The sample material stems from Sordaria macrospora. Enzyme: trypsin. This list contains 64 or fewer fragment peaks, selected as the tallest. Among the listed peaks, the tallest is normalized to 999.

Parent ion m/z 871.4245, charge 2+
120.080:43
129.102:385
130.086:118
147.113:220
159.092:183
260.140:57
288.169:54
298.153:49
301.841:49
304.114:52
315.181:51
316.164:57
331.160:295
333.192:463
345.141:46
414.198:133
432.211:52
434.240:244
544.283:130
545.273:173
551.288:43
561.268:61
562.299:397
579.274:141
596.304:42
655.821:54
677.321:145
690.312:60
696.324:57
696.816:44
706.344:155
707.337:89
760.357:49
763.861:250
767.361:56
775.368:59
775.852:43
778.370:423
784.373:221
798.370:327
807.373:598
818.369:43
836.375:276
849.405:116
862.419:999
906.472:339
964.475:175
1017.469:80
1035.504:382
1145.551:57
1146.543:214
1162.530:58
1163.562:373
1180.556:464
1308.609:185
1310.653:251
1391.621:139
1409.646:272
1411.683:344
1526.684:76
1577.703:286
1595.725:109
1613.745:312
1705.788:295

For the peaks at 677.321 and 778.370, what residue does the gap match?
The observed gap, 101.049, agrees with the residue mass of threonine (T), 101.048.

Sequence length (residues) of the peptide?
14 residues.

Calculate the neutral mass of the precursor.
The value is 1740.834 Da, the product of (m/z − 1.00728) and 2.

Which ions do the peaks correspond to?
- 147.113: y1 +K
- 333.192: y2 +W
- 434.240: y3 +T
- 562.299: y4 +Q
- 677.321: y5 +D
- 778.370: y6 +T
- 906.472: y7 +K
- 1035.504: y8 +E
- 1163.562: y9 +Q
- 1310.653: y10 +F
- 655.821: y10^2
- 1411.683: y11 +T
- 706.344: y11^2
- 1526.684: y12 +D
- 763.861: y12^2
- 1613.745: y13 +S
- 807.373: y13^2
- 331.160: b3 +KSD
- 432.211: b4 +T
- 579.274: b5 +F
- 707.337: b6 +Q
- 836.375: b7 +E
- 964.475: b8 +K
- 1180.556: b10 +TD
- 1308.609: b11 +Q
- 1409.646: b12 +T
- 1595.725: b13 +W
- 798.370: b13^2
- 129.102: y1-H2O
- 130.086: y1-NH3
- 315.181: y2-H2O
- 316.164: y2-NH3
- 544.283: y4-H2O
- 545.273: y4-NH3
- 760.357: y6-H2O
- 1145.551: y9-H2O
- 1146.543: y9-NH3
- 414.198: b4-H2O
- 561.268: b5-H2O
- 690.312: b6-NH3
- 818.369: b7-H2O
- 1162.530: b10-H2O
- 1391.621: b12-H2O
- 696.324: b12-H2O^2
- 696.816: b12-NH3^2
- 1577.703: b13-H2O
- 862.419: precursor-H2O^2
- 304.114: int(SDT)
- 345.141: int(TDQ)
- 120.080: imm(F)
- 159.092: imm(W)

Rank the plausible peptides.
KSDTFQEKTDQTWK, probability 0.99

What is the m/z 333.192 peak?
That peak, m/z 333.192, is y2: the last 2 residues (WK), charge 1+.

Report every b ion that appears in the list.
b3, b4, b5, b6, b7, b8, b10, b11, b12 and b13.

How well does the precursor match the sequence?
Theory gives m/z 871.4232; the error is then +1.5 ppm.

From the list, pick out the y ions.
y1, y2, y3, y4, y5, y6, y7, y8, y9, y10, y11, y12 and y13.